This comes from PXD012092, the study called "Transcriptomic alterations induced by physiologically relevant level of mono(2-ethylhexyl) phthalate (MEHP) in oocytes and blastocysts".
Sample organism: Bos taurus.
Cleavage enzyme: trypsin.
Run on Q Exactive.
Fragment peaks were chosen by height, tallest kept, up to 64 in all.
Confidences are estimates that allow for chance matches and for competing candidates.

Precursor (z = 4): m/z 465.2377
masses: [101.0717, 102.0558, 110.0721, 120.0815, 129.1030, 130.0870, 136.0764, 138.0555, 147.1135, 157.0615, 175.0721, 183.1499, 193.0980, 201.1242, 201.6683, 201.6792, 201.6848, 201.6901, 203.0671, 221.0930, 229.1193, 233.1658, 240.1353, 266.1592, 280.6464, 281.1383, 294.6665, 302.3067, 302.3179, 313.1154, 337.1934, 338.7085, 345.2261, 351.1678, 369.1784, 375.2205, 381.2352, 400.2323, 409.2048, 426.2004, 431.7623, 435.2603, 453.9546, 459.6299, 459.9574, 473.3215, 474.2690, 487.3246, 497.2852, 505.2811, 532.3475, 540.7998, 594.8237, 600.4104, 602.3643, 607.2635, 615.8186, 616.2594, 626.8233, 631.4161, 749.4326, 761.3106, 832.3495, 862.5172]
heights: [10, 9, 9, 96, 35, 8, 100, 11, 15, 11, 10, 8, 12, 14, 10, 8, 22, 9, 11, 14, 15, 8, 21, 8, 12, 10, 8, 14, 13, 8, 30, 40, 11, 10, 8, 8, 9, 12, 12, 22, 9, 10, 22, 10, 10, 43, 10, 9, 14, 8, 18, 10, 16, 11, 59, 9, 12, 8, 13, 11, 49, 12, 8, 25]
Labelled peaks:
a1	101.0717
Imm-E	102.0558
Imm-F	120.0815
y1-H2O	129.1030
y1-NH3	130.0870
Imm-Y	136.0764
y1	147.1135
int. GY-CO	193.0980
int. GY	221.0930
b2-NH3	240.1353
y8+++	337.1934
b3-NH3	369.1784
y6++	375.2205
b4-NH3	426.2004
y7++	431.7623
y4	473.3215
y8++	505.2811
y9++	540.7998
y11-CH4SO++	594.8237
y5	602.3643
y11++	626.8233
y6	749.4326
b7-NH3	761.3106
b8-NH3	832.3495
y7	862.5172
Ranked matches:
1. QKEGYGDAM(+15.99)LFEGLRK (0.99)
Chemical formula: C81H128N22O26S; Error: +6.8 ppm; Bonds covered: 8 of 15; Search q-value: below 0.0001; Protein match: Protein-arginine deiminase (PADI6, A0AAA9TGP5); Neutral mass: 1856.922 Da; Residues whose order the peaks leave open: Q1-Y5, G6-D7, G13-R15